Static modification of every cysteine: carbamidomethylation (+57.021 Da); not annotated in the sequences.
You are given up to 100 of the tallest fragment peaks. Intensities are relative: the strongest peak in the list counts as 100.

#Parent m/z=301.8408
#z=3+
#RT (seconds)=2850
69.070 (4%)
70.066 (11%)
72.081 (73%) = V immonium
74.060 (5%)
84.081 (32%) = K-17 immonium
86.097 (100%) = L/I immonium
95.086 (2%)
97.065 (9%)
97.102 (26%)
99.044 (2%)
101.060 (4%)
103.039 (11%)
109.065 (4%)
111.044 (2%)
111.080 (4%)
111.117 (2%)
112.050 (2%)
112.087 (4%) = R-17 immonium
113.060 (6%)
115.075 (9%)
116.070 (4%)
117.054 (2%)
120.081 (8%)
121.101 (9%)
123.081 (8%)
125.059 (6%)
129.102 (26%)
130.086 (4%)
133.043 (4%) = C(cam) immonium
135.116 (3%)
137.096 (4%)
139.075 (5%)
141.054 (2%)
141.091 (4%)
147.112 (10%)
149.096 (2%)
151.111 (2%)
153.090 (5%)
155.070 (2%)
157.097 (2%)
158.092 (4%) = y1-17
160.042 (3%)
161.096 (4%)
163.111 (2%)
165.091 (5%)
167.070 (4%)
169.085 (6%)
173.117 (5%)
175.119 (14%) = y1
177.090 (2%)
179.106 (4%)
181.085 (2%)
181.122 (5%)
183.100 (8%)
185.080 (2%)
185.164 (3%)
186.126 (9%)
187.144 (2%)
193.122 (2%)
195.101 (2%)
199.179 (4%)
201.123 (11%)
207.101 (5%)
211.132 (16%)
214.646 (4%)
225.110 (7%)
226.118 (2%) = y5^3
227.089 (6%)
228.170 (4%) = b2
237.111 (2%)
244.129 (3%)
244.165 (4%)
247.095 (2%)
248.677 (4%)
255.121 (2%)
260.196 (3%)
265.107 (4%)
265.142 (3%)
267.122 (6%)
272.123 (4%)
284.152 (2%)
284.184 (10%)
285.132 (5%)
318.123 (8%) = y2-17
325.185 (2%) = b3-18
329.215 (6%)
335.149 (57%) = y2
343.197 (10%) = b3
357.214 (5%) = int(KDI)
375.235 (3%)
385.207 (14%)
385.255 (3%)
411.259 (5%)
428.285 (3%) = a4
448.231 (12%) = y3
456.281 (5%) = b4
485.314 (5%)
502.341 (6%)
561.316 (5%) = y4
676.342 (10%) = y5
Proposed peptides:
#1 VKDILCR [confident]
PTMs: only the fixed ones
Chemical formula: C38H70N12O11S
Bond coverage: 5 of 6
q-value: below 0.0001
Protein match: Protein FAM98B (Fam98b, Q80VD1)
Location: 178-184
Species: Mus musculus
Precursor neutral mass: 902.501 Da

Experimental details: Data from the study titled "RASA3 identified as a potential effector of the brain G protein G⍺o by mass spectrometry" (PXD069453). The sample comes from Mus musculus. Experimental condition: material: whole brain lysate immunoprecipitate; treatment: control IgG IP; extract: gel plug in-gel tryptic digest. Cleaved with trypsin. Acquisition was done on Q Exactive Plus.